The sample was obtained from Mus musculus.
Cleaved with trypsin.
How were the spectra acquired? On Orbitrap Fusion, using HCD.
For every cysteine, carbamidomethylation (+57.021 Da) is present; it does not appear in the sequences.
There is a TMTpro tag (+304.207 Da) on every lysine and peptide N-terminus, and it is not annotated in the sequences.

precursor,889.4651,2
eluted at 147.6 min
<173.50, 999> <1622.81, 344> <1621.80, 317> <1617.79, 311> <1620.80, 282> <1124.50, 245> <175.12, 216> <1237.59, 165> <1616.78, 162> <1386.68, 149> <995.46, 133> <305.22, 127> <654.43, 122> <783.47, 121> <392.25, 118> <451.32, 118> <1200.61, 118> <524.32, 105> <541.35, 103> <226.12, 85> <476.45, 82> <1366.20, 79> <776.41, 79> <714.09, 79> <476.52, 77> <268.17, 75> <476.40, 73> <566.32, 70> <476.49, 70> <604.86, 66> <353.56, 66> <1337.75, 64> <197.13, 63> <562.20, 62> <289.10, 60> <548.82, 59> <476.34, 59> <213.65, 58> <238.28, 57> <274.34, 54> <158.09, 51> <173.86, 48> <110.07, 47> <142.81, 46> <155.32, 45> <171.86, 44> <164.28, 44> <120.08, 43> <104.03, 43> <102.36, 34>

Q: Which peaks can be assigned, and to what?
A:
y1+ +R	175.12
y5+	541.35
y6+ +L	654.43
y7+ +E	783.47
y10+ +CQE	1200.61
y11+ +W	1386.68
b1+ +S	392.25
b5+	995.46
b6+ +E	1124.50
b7+ +L	1237.59
y1-NH3+	158.09
y5-NH3+	524.32
internal PVA	268.17
intact tag	305.22

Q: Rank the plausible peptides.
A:
1. SWCQEELPVAVR 99%

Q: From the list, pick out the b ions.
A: b1, b5, b6 and b7.

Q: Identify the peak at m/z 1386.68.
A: The m/z 1386.68 peak is y11+, meaning the last 11 residues (WCQEELPVAVR), charge 1+.

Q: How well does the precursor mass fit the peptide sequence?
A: The theoretical value, m/z 889.4649, yields a relative error of +0.2 ppm.